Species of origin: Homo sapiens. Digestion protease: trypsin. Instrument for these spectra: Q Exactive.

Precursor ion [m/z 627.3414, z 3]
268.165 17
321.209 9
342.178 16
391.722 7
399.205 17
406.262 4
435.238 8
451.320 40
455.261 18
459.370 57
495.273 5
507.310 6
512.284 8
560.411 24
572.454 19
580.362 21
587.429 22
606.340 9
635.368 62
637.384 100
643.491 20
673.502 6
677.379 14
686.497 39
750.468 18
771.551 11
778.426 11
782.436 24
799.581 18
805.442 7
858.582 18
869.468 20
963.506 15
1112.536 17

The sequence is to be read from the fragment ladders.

At charge 3+, a precursor m/z of 627.3414 gives a neutral mass of 1879.002 Da.

y-ion series, C-terminus onward, starting at 19.018 (water plus a proton):
y1 451.320: +432.302 = K(+304.21)
y2 580.362: +129.042 = E
y3 637.384: +57.022 = G
y4 750.468: +113.084 = L/I
Spacing between the final y ion and MH+: 1129.54 = an unread stretch

In the b series, reading runs from the N-terminus and begins at a proton (1.007):
b1 406.262: +405.255 = T with the terminal +304.21
b2 507.310: +101.048 = T
b3 635.368: +128.058 = Q
b4 782.436: +147.068 = F
b5 869.468: +87.032 = S

Between the cleavages of b 869.468 and y 750.468, by the precursor mass: 261.08 = a mass that would fit C(+57.02) + T, or M(+15.99) + N

Together the steps give (+304.21)-TTQFS[261.08]LGEK(+304.21), with each open stretch written as its mass. Each L may be isoleucine.

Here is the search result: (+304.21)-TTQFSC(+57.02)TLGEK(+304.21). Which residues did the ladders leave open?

261.08 Da is C(+57.02)T, whose residues add up to 261.078.
Total: 1879.001 Da calculated, 1879.002 Da from the precursor.

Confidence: 99%
Peak annotations: y3 637.384, b3 635.368, y1 451.320, b4 782.436, y2 580.362, b5 869.468, y4 750.468, b7-H2O 1112.536, b2 507.310, b1 406.262